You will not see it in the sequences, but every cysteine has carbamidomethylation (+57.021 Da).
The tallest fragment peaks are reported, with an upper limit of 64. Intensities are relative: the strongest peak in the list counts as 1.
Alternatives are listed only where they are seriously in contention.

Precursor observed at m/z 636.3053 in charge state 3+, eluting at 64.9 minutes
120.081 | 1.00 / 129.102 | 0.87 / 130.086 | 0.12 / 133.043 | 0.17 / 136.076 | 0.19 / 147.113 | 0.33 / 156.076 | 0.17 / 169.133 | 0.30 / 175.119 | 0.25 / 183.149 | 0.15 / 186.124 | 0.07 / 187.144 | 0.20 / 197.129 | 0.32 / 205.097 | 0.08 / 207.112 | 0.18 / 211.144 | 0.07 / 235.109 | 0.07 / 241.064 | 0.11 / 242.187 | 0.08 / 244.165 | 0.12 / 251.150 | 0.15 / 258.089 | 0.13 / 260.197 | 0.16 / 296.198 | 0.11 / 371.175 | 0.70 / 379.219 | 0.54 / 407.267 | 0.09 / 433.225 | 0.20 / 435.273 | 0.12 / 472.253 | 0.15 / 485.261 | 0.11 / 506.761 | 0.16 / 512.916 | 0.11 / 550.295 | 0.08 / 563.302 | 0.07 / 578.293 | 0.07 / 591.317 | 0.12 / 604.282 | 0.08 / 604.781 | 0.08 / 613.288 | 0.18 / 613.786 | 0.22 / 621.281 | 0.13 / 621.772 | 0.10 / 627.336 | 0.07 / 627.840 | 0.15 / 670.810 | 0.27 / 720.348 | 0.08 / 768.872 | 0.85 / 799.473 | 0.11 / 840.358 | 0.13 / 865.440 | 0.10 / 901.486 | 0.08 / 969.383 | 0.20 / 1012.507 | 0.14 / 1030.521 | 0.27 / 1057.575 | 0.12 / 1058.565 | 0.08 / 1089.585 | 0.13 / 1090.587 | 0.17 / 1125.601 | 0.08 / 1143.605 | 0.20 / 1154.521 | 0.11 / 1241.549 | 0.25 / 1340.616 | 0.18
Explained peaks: none made
Peptide: no confident match

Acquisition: Taxonomy: Dicentrarchus labrax. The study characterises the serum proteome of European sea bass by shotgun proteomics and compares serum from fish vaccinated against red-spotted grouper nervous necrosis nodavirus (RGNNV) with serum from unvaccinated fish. Experimental condition: material: blood serum. Proteins were cut into peptides with trypsin. Note that the instrument was Orbitrap Exploris 480.